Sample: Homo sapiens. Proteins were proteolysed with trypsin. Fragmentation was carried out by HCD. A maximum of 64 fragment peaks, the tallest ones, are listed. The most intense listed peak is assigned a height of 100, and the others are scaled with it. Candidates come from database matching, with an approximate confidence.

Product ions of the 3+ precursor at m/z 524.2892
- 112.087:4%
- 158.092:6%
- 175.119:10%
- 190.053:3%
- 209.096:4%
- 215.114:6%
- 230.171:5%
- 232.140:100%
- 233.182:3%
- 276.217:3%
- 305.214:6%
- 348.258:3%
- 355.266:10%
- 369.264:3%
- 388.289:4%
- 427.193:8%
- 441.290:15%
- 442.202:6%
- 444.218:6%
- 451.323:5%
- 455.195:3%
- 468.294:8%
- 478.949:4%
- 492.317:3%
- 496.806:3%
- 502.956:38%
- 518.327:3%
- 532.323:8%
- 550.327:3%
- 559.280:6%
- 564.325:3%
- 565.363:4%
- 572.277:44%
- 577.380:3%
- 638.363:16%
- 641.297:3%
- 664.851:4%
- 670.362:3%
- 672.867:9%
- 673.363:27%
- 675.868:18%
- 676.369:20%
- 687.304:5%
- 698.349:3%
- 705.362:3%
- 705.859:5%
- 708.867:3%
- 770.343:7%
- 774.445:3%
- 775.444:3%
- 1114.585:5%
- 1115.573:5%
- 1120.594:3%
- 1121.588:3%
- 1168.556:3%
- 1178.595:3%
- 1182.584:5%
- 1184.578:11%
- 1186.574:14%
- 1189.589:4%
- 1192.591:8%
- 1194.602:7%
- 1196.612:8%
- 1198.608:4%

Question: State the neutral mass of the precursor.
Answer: The m/z less the proton mass (1.00728), all multiplied by 3, is 1569.846 Da.

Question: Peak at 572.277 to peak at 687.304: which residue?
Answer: Gap: 115.027 | Match: aspartate (D) | Residue mass: 115.027

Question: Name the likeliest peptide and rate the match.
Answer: [TMTpro]-K[TMTpro]M[Oxidation]DGAPDGR
Match confidence: 0.99
Other contenders: none

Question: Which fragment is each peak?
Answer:
| m/z | ion |
|---|---|
| 112.087 | imm(R-NH3) |
| 158.092 | y1-NH3 |
| 175.119 | y1 |
| 215.114 | y2-NH3 |
| 232.140 | y2 |
| 305.214 | cleaved tag |
| 369.264 | b1++ |
| 427.193 | y4-NH3 |
| 444.218 | y4 |
| 502.956 | precursor-CH4SO+++ |
| 564.325 | b5++ |
| 572.277 | y6 |
| 670.362 | b7++ |
| 687.304 | y7 |
| 770.343 | y8-CH4SO |

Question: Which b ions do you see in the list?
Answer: b1, b5 and b7.

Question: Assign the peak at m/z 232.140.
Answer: It is y2 at m/z 232.140: the last 2 residues (GR), charge 1+.

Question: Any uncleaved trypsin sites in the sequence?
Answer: 1 missed, following K1.